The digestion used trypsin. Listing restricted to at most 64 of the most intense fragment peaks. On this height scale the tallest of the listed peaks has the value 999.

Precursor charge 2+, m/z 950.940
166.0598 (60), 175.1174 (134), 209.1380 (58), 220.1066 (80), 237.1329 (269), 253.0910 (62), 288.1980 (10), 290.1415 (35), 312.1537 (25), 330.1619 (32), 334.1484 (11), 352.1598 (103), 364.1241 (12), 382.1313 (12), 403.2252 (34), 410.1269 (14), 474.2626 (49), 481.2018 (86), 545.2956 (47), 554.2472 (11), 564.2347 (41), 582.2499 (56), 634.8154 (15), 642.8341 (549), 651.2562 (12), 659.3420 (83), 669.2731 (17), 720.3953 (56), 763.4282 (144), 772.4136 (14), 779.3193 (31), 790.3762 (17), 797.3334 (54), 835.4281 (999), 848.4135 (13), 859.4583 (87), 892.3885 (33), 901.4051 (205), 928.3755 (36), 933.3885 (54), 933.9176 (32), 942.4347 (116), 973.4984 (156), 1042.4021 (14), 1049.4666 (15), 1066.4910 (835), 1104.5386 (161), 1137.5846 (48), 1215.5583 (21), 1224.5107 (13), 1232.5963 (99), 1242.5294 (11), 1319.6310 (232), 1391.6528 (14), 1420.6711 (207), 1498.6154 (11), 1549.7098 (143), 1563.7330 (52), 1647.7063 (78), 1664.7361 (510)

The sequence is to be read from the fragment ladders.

Neutral precursor mass: 1899.865 Da, from m/z 950.940 at charge 2+.

For the y series, read from the C-terminus and start from water plus a proton (19.018):
y1 175.1174: +156.0996 = R
y2 290.1415: +115.0241 = D
y3 403.2252: +113.0837 = L/I
y4 474.2626: +71.0374 = A
y5 545.2956: +71.0330 = A
y6 659.3420: +114.0464 = N
y7 772.4136: +113.0716 = L/I
y8 859.4583: +87.0447 = S
y9 973.4984: +114.0401 = N
y10 1104.5386: +131.0402 = M
y11 1232.5963: +128.0577 = Q
y12 1319.6310: +87.0347 = S
y13 1420.6711: +101.0401 = T
y14 1549.7098: +129.0387 = E
y15 1664.7361: +115.0263 = D
Last y ion to whole peptide (MH+): 236.14 = a gap consistent with H + V

b ladder (N-terminus first), start = proton (1.007):
b2 237.1329: +236.1256 = a gap consistent with H + V
b3 352.1598: +115.0269 = D
b4 481.2018: +129.0420 = E
b5 582.2499: +101.0481 = T
b6 669.2731: +87.0232 = S
b7 797.3334: +128.0603 = Q
b8 928.3755: +131.0421 = M
b9 1042.4021: +114.0266 = N
b11 1242.5294: +200.1273 = a gap consistent with L/I + S, or T + V

Putting the steps together: <236.1256>DETSQMNSLNAALDR. This is not a full sequence. Read L as L or I.

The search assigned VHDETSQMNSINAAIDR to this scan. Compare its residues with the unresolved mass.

236.1256: VH, 236.127 by calculation
Total: 1899.874 Da calculated, 1899.865 Da from the precursor.

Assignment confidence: confident, 99%
Assignments:
ion	m/z
y1	175.1174
y2	290.1415
y3	403.2252
y4	474.2626
y5	545.2956
y6	659.3420
y7	772.4136
y8	859.4583
y9	973.4984
y10	1104.5386
y11	1232.5963
y12	1319.6310
y13	1420.6711
y14	1549.7098
y15	1664.7361
y16++	901.4051
b2	237.1329
b3	352.1598
b4	481.2018
b5	582.2499
b6	669.2731
b7	797.3334
b8	928.3755
b9	1042.4021
b11	1242.5294
y11-NH3	1215.5583
y15-NH3	1647.7063
y16-H2O++	892.3885
b3-H2O	334.1484
b5-H2O	564.2347
b7-H2O	779.3193
b11-H2O	1224.5107
a2	209.1380
prec-NH3++	942.4347
int. HD	253.0910
int. HDE-H2O	364.1241
int. HDE	382.1313